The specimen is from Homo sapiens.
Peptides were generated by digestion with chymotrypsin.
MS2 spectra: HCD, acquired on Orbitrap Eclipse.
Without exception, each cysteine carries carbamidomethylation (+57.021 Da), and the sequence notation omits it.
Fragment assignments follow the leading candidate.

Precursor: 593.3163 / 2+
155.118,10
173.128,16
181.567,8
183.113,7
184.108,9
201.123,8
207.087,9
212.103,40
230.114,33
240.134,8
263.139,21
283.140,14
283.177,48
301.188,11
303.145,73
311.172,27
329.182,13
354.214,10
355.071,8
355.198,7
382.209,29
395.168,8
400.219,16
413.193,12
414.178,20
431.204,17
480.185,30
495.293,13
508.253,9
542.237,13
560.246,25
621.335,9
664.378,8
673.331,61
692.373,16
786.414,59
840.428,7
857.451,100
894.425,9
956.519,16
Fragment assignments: 303.145 is y2 +HF, 431.204 is y3 +Q, 560.246 is y4 +E, 673.331 is y5 +L, 786.414 is y6 +I, 857.451 is y7 +A, 956.519 is y8 +V, 230.114 is b3 +AGT, 329.182 is b4 +V, 400.219 is b5 +A, 413.193 is y3-18, 414.178 is y3-17, 542.237 is y4-18, 840.428 is y7-17, 212.103 is b3-18, 311.172 is b4-18, 382.209 is b5-18, 495.293 is b6-18, 301.188 is a4, 173.128 is internal TV-28, 183.113 is internal TV-18, 201.123 is internal TV, 395.168 is internal EQH, 508.253 is internal LEQH
Match: AGTVAILEQHF
Probability correct: 99%
Next best: none
Modifications: none; Chemical formula: C54H84N14O16; Monoisotopic mass: 1184.6190 Da; Mass error: -0.8 ppm; Bond coverage: 7 of 10; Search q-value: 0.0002; Protein: Neuronal membrane glycoprotein M6-b (GPM6B, Q13491); Neutral mass: 1184.618 Da